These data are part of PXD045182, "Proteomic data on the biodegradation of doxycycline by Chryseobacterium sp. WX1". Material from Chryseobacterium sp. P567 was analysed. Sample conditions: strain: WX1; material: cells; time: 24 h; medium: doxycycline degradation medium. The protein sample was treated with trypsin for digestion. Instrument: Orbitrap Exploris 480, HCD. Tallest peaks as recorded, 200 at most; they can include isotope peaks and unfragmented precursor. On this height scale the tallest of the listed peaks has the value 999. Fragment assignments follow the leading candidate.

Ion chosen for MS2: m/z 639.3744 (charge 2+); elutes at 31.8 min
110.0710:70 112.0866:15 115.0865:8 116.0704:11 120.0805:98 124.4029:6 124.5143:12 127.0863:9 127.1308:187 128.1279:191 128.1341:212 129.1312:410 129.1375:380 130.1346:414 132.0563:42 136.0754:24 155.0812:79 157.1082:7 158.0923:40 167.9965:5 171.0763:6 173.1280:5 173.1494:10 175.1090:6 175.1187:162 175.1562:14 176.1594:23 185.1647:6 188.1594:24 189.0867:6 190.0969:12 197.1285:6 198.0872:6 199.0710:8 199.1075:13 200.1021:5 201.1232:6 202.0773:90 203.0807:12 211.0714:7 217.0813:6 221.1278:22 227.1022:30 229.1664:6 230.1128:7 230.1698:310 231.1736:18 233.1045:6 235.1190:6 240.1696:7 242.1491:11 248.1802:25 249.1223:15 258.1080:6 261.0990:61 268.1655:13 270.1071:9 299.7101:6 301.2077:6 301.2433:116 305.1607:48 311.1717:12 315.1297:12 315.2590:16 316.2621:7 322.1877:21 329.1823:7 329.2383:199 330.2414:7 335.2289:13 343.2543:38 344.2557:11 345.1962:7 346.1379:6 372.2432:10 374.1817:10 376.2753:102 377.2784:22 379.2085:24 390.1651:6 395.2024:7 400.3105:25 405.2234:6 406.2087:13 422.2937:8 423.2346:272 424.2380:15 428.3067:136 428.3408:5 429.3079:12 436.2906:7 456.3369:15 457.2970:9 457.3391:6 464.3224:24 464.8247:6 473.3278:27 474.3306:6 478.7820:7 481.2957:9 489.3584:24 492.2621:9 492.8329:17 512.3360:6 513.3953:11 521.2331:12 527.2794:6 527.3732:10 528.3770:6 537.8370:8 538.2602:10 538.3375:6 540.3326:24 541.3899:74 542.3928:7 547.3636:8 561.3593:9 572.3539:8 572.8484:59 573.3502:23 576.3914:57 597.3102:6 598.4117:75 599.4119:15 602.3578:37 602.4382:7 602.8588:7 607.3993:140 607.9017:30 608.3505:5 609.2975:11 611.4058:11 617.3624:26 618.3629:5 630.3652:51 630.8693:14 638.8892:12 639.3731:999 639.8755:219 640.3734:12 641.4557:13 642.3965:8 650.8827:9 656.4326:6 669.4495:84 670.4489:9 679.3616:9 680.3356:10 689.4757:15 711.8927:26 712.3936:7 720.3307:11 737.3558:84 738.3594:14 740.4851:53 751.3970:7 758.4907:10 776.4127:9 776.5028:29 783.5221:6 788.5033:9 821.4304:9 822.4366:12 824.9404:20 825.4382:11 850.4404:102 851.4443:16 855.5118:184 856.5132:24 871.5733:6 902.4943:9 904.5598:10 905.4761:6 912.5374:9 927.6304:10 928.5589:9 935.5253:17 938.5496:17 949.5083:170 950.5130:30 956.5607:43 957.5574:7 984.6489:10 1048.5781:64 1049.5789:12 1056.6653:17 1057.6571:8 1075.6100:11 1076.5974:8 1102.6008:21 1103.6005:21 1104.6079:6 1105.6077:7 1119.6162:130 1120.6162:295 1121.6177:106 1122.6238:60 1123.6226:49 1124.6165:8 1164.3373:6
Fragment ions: 175.1187 (y1) | 322.1877 (y2) | 423.2346 (y3) | 538.2602 (y4) | 609.2975 (y5) | 680.3356 (y6) | 737.3558 (y7) | 850.4404 (y8) | 949.5083 (y9) | 329.2383 (b1) | 428.3067 (b2) | 541.3899 (b3) | 598.4117 (b4) | 669.4495 (b5) | 740.4851 (b6) | 855.5118 (b7) | 956.5607 (b8) | 157.1082 (y1-18) | 158.0923 (y1-17) | 305.1607 (y2-17) | 405.2234 (y3-18) | 406.2087 (y3-17) | 521.2331 (y4-17) | 720.3307 (y7-17) | 938.5496 (b8-18) | 301.2433 (a1) | 400.3105 (a2) | 513.3953 (a3) | 641.4557 (a5) | 928.5589 (a8) | 630.3652 (precursor-18^2) | 639.3731 (precursor^2) | 189.0867 (int. DT-28) | 199.0710 (int. DT-18) | 200.1021 (int. GAA) | 217.0813 (int. DT) | 221.1278 (int. TF-28) | 242.1491 (int. LGA) | 249.1223 (int. TF) | 258.1080 (int. AAD) | 315.1297 (int. GAAD) | 112.0866 (imm R-17) | 120.0805 (imm F) | 230.1698 (intact tag) | 127.1308 (reporter ion) | 128.1279 (reporter ion) | 128.1341 (reporter ion) | 129.1312 (reporter ion) | 129.1375 (reporter ion) | 130.1346 (reporter ion) | 231.1736 (intact tag iso1) | 330.2414 (b1 iso1) | 424.2380 (y3 iso1) | 429.3079 (b2 iso1) | 542.3928 (b3 iso1) | 599.4119 (b4 iso1) | 630.8693 (precursor-18^2 iso1) | 639.8755 (precursor^2 iso1) | 640.3734 (precursor^2 iso2) | 670.4489 (b5 iso1) | 738.3594 (y7 iso1) | 851.4443 (y8 iso1) | 856.5132 (b7 iso1) | 950.5130 (y9 iso1) | 957.5574 (b8 iso1)
Best candidate: (tmt)-VVLGAADTFR
How sure: 0.99
Modified residues: a TMT 6/10/11-plex tag on the N-terminus; Share of listed intensity explained: 67%; Bonds covered: 9 of 9; Measured neutral mass: 1276.734 Da; Order not shown by the fragments: none